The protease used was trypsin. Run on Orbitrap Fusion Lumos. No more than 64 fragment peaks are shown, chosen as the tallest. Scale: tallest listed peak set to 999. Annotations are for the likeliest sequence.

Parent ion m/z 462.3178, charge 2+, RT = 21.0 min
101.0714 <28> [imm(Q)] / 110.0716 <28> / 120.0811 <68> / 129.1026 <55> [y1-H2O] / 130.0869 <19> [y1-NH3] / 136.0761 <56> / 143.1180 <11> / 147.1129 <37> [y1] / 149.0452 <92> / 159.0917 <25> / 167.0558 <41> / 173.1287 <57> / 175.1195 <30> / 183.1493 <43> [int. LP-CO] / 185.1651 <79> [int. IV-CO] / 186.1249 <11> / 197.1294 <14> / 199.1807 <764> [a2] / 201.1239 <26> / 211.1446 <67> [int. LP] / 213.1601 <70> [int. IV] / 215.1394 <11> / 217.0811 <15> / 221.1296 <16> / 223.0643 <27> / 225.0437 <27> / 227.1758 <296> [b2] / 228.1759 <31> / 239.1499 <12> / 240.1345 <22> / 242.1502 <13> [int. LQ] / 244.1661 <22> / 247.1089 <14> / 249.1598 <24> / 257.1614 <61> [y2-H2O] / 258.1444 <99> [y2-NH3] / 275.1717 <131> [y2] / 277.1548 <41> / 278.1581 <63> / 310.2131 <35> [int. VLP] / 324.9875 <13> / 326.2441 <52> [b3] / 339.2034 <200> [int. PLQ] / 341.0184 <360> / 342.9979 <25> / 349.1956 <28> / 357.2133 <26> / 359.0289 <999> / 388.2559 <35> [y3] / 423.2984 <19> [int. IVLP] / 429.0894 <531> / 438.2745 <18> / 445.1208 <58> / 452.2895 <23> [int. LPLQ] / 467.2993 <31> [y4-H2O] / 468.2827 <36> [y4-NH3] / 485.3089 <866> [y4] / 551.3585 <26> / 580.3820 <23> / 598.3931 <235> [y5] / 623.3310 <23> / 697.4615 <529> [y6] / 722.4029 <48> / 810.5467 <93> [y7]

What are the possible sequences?
IIVLPLQK - 99%

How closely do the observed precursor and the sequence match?
The calculated value is m/z 462.3180, and the resulting error is -0.5 ppm.

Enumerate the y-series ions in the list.
y1, y2, y3, y4, y5, y6 and y7.

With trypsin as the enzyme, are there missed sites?
No, none.

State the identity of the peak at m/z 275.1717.
The annotation at m/z 275.1717 is y2, which stands for the last 2 residues (QK), charge 1+.